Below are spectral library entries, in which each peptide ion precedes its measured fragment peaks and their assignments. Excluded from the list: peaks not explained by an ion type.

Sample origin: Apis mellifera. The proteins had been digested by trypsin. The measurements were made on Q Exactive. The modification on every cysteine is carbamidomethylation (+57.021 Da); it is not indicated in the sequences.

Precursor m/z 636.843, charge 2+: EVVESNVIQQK
129.1023	25	y1-H2O
130.0859	10	y1-NH3
147.1127	20	y1
201.1231	100	a2
211.1070	16	b2-H2O
229.1179	61	b2
257.1611	11	y2-H2O
258.1445	16	y2-NH3
275.1714	17	y2
283.1398	7	internal-SNV-H2O
301.1500	16	internal-SNV
310.1755	15	b3-H2O
341.2199	9	internal-VIQ
385.2191	26	y3-H2O
386.2029	34	y3-NH3
403.2303	18	y3
430.1931	17	internal-VESN
516.3140	33	y4
615.3828	8	y5
729.4236	13	y6
799.4341	13	y7-NH3
816.4540	60	y7
927.4897	12	y8-H2O
928.4806	8	y8-NH3
945.4981	38	y8
1044.5698	26	y9
Certainty: 99%